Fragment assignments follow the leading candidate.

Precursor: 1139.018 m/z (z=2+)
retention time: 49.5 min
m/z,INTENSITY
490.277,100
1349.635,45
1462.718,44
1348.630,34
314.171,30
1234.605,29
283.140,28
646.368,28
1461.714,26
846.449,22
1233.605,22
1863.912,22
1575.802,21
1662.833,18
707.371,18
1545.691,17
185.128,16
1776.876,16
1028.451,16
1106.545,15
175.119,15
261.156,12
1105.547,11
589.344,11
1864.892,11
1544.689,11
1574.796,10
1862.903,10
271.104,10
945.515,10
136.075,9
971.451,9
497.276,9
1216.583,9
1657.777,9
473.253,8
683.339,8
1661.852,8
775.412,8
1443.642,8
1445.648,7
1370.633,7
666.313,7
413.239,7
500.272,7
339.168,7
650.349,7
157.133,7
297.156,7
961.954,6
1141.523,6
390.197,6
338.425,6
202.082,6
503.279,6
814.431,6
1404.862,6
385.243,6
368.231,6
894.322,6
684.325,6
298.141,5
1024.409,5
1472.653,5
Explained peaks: y3 at 261.156, y4 at 390.197, y5 at 503.279, y6 at 650.349, y7 at 707.371, y9 at 1028.451, y13 at 1443.642, y14 at 1544.689, y15 at 1657.777, imm Y at 136.075, y14+i at 1545.691
Best hit: SSYPGQITGNMIC(+119.00)VGFLEGGK
Match confidence: 0.40

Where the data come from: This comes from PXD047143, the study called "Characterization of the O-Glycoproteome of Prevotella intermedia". The material is from Prevotella intermedia ATCC 25611 = DSM 20706. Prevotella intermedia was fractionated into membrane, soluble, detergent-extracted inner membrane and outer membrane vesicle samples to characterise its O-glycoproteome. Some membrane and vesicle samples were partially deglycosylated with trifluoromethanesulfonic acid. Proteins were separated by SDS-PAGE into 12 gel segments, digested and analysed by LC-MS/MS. Recorded for this sample: strain: ATCC 25611. The proteins underwent trypsin digestion. Instrument of acquisition: Orbitrap Fusion Lumos.